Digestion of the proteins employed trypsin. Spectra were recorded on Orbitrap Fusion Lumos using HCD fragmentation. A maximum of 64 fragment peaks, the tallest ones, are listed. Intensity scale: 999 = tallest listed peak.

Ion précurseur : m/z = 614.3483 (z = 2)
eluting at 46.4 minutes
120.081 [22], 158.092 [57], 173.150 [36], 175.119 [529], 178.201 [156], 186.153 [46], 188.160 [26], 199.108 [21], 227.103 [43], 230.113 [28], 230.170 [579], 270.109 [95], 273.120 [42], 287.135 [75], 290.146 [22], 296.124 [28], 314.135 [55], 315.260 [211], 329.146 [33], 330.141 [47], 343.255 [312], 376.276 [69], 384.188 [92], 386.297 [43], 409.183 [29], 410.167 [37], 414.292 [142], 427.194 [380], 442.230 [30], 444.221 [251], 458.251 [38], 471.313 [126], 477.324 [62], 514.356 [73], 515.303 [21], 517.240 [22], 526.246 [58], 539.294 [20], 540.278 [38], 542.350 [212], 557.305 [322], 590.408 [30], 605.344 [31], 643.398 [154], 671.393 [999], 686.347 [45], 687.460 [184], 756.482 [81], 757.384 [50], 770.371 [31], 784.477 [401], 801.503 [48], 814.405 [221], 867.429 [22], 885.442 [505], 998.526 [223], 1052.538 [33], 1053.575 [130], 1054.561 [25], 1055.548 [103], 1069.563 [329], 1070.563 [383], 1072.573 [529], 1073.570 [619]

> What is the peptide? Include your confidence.
(tmt)-LAGAELPGDR (0.99)

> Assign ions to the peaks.
y1 at 175.119 | y2 at 290.146 | y4 at 444.221 | y5 at 557.305 | y6 at 686.347 | y7 at 757.384 | y8 at 814.405 | y9 at 885.442 | b1 at 343.255 | b2 at 414.292 | b3 at 471.313 | b4 at 542.350 | b5 at 671.393 | b6 at 784.477 | b9 at 1053.575 | y1-NH3 at 158.092 | y2-NH3 at 273.120 | y3-NH3 at 330.141 | y4-NH3 at 427.194 | y5-H2O at 539.294 | y5-NH3 at 540.278 | y9-H2O at 867.429 | a1 at 315.260 | a2 at 386.297 | a4 at 514.356 | a5 at 643.398 | a6 at 756.482 | precursor-H2O++ at 605.344 | internal PGD at 270.109 | internal AGAE at 329.146 | cleaved tag at 230.170

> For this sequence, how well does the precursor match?
Taking 614.3484 as the calculated m/z, the error equals -0.1 ppm.

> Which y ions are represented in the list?
y1, y2, y4, y5, y6, y7, y8 and y9.